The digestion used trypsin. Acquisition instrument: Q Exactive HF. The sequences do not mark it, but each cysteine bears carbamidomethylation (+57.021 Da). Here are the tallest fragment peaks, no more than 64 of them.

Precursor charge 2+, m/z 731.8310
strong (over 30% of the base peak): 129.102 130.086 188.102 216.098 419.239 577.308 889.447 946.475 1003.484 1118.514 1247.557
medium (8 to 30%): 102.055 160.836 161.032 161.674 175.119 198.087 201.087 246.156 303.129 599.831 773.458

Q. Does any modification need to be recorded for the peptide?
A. Negative.

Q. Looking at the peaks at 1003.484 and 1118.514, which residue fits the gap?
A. The gap comes to 115.030. The residue that fits is aspartate (D), residue mass 115.027.

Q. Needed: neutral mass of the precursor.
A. M = (m/z − 1.00728) × 2 = 1461.647 Da.

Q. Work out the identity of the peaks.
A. y1+ +R 175.12 | y3+ +PF 419.24 | y5+ +GT 577.31 | y8+ +PTN 889.45 | y9+ +G 946.48 | y10+ +G 1003.48 | y11+ +D 1118.51 | y12+ +E 1247.56 | b2+ +NT 216.10 | b2-H2O+ 198.09 | a2+ 188.10 | Imm-E 102.06

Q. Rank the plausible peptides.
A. NTEDGGPTNGTPFR [99%]

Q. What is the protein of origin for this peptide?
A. Formimidoylglutamase (BATR1942_17730, A0ABM5M2T2), residues 157 to 170.

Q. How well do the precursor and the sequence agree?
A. Taking 731.8315 as the calculated m/z, the error equals -0.7 ppm.

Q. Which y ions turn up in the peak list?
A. y1, y3, y5, y8, y9, y10, y11 and y12.

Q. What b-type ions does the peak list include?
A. b2.